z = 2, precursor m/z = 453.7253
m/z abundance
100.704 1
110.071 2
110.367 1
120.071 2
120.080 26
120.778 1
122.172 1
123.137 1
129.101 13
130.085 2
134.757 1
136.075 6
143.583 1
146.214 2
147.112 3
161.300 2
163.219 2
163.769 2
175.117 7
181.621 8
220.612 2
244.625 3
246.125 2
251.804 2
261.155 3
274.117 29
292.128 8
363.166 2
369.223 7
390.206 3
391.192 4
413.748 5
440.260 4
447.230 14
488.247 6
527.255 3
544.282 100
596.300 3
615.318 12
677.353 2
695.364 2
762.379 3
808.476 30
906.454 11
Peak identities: 175.117 y1, 390.206 y4, 447.230 y5, 544.282 y6, 615.318 y7, 762.379 y8, 292.128 b3, 363.166 b4, 527.255 y6-NH3, 274.117 b3-H2O, 120.080 imm. F
Top hit: GSFAPGGASR [99%]
Modifications: none | Elemental formula: C38H59N13O13 | Mass error: +0.6 ppm | Matched intensity: 60% | Bonds covered: 6 of 9 | Species: Homo sapiens | Measured neutral mass: 905.436 Da | Order taken from the database: G1-S2, G7-S9

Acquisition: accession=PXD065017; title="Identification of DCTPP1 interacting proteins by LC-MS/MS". Organism(s): Homo sapiens. Sample details: strain: HTR-8/SVneo; material: cell lysate; treatment: anti-HA immunoprecipitation; extract: anti-HA immunoprecipitate, in-gel tryptic digest. Enzyme used for proteolysis: trypsin. Run on Orbitrap Eclipse. Peaks come from MaxQuant's processed lists, in which most multiply charged fragments are given as 1+.